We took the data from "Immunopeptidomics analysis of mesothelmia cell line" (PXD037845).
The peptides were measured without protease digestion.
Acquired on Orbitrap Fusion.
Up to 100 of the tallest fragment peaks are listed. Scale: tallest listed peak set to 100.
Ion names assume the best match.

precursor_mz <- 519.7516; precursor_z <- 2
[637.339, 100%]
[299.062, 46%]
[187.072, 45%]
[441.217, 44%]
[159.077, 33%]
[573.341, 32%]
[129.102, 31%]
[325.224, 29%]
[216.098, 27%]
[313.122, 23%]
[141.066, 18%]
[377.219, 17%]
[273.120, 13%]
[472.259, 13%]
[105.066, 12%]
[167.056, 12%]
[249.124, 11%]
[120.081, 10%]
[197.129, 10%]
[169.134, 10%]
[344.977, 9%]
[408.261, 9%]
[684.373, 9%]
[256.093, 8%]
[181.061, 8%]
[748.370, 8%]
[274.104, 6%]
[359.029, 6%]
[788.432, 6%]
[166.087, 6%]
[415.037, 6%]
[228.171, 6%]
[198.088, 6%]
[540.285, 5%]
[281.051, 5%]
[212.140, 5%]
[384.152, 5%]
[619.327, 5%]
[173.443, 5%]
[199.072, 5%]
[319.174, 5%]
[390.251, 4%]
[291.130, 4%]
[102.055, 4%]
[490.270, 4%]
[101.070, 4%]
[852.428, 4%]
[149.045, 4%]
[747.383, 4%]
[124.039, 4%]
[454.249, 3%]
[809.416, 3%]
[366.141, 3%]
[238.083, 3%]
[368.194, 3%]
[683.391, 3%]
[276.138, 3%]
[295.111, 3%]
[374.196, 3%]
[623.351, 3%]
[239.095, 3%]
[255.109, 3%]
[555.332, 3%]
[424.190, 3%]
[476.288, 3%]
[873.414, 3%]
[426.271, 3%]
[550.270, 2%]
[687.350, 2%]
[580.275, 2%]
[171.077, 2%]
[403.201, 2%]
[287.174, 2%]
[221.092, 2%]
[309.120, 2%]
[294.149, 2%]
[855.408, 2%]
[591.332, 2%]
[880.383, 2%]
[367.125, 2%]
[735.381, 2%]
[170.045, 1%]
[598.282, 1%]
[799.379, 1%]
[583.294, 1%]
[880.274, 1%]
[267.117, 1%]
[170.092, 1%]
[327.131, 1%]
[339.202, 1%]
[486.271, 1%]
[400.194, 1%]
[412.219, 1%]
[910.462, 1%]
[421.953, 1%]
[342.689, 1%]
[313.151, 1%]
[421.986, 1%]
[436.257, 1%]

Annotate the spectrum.
Imm-Q (101.070); Imm-E (102.055); Imm-F (120.081); a2 (159.077); y1 (166.087); b2 (187.072); y2-CH4SO (249.124); b3-H2O (256.093); b3 (274.104); y5-CH4SO²⁺ (287.174); y2-H2O (295.111); y2 (313.122); internal-SQP (313.151); y5²⁺ (319.174); internal-PVK (325.224); y3-CH4SO (377.219); b4-H2O (384.152); internal-SQPV (412.219); y3-NH3 (424.190); y3 (441.217); internal-PVKM(ox) (472.259); y4-CH4SO (476.288); y4 (540.285); y5-CH4SO (573.341); b6-H2O (580.275); b6 (598.282); y5 (637.339); y6-NH3 (748.370); y7-CH4SO (788.432); b8-CH4SO (809.416); y7 (852.428); b8-H2O (855.408); b8 (873.414)

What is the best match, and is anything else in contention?
GESQPVKM(ox)F
Certainty: very high, 99%

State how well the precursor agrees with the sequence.
The m/z calculates to 519.7499, so the error is +3.3 ppm.

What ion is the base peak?
m/z 637.339 is y5: the last 5 residues (PVKMF), charge 1+.

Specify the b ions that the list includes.
b2, b3, b6 and b8.

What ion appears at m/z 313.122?
The peak at m/z 313.122 is the ion y2, which here means the last 2 residues (MF), charge 1+.